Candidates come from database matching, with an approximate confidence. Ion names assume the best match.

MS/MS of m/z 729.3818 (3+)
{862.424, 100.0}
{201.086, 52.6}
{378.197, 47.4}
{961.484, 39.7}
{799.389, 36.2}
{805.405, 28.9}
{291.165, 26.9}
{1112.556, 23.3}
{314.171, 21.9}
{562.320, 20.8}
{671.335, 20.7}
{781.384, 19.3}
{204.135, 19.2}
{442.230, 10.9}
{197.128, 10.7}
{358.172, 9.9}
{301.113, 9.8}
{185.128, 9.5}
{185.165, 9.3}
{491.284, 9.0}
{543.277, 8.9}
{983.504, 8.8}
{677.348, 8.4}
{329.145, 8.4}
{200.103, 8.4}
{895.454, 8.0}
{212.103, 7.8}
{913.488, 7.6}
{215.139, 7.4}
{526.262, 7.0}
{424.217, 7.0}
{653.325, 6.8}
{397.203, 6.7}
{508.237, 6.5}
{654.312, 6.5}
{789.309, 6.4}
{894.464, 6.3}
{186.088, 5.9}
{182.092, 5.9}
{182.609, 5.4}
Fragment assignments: 182.092: b2-H2O; 185.128: int IA; 186.088: int GGA; 197.128: int IT-H2O; 200.103: b2; 201.086: int AE; 204.135: y2; 215.139: int IT; 291.165: y3; 301.113: int GGAD; 314.171: int AEI; 329.145: b3; 358.172: int TQQ; 378.197: y4; 424.217: b4-H2O; 442.230: b4; 491.284: y5; 543.277: b5; 562.320: y6; 653.325: b6-H2O; 654.312: b6-NH3; 671.335: b6; 677.348: y7; 781.384: b7-H2O; 799.389: b7; 805.405: y9; 862.424: y10; 894.464: b8-H2O; 895.454: b8-NH3; 961.484: y11; 1112.556: b10
Candidates:
1. QAEITQQIAEIVGGADALSSGK 99%
Chemical formula: C92H156N26O35
Error: +0.4 ppm
Bonds covered: 16 of 21
From protein: ATP synthase gamma chain (atpG, A0A2T7WWV3)

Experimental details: Sampled organism(s): Microbacterium sp. LEw-1055. Sample details: strain: Viu22. Proteins were subjected to digestion with trypsin. Analysis was carried out on Q Exactive HF.